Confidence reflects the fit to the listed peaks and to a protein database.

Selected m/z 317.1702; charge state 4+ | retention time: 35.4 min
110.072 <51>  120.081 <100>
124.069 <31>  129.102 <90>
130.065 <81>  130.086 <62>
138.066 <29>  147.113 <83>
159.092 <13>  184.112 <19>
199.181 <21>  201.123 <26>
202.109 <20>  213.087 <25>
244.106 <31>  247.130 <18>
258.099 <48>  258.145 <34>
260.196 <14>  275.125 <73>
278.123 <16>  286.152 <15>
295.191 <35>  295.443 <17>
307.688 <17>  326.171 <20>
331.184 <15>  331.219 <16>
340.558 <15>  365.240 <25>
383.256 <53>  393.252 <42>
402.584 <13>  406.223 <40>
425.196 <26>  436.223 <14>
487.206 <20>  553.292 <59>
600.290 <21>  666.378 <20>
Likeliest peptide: HHPDLIFCRK, very strong, 99%
Molecular formula: C57H88N18O13S | Intensity explained: 55% | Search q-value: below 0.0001 | Protein: PHD finger-like domain-containing protein 5A (Phf5a, P83870) | Species: Mus musculus | Measured neutral mass: 1264.652 Da | Residues whose order the peaks leave open: P3-D4, C8-R9
Annotation: 110.072 (immonium H); 120.081 (immonium F); 129.102 (y1-H2O); 130.086 (y1-NH3); 138.066 (b2 2+); 147.113 (y1); 213.087 (PD internal); 244.106 (b4 2+); 247.130 (a2); 275.125 (b2); 326.171 (PDL internal); 331.184 (y8 3+); 406.223 (y3); 487.206 (b4); 553.292 (y4); 600.290 (b5); 666.378 (y5)

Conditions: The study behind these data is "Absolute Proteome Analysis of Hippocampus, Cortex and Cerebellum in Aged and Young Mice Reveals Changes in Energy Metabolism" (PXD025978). Organism(s): Mus musculus. Conditions of this sample: strain: C57BL/10J; extract: SDS lysate, MED FASP LysC and trypsin digest. Cleaved with trypsin. Recorded with HCD fragmentation (instrument: Q Exactive HF).